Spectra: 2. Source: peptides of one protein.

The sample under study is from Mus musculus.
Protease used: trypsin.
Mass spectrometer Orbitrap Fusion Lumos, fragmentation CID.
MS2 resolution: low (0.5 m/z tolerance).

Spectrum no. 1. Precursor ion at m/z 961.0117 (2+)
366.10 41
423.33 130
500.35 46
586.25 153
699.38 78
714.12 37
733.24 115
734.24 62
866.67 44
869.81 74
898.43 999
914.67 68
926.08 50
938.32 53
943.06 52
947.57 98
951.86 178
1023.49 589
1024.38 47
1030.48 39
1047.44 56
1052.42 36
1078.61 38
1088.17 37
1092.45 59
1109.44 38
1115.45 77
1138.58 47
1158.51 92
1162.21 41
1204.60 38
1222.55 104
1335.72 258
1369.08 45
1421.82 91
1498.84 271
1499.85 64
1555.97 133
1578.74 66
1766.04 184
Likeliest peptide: (+229.16)-VGNPWDPNILYGPLH - confident
Peak identities: y3 (366.10); y4 (423.33); b3 (500.35); y5 (586.25); y6 (699.38); b6 (898.43); precursor-H2O^2+ (951.86); y9 (1023.49); y9 isotope (1024.38); b8-NH3 (1092.45); b8 (1109.44); y10 (1138.58); b9-H2O (1204.60); b9 (1222.55); b10 (1335.72); y12 (1421.82); b11 (1498.84); b11 isotope (1499.85); b12 (1555.97); b14 (1766.04)

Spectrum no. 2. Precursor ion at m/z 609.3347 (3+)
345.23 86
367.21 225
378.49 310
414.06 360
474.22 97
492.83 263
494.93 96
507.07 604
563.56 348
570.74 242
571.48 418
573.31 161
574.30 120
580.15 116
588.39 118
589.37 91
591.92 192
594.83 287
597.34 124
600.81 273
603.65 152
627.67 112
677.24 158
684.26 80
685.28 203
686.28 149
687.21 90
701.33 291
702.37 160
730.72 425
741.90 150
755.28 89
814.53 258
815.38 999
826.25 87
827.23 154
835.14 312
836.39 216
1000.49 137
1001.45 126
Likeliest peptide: (+229.16)-HPQYAWLQDLGLR - confident
Peak identities: y3 (345.23); b1 (367.21); b4^2+ (378.49); b5^2+ (414.06); b6^2+ (507.07); b7^2+ (563.56); y5 (573.31); precursor-H2O^3+ (603.65); y6-NH3 (684.26); b9^2+ (685.28); y6 (701.33); y6 isotope (702.37); y12^2+ (730.72); b4 (755.28); y7 (814.53); y8 (1000.49)

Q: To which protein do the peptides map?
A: Alpha-aminoadipic semialdehyde dehydrogenase (Aldh7a1, Q9DBF1).

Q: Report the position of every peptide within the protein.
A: HPQYAWLQDLGLR (36-48), VGNPWDPNILYGPLH (359-373).

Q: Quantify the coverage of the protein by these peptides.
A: That is 28 of 539 residues, so 5%.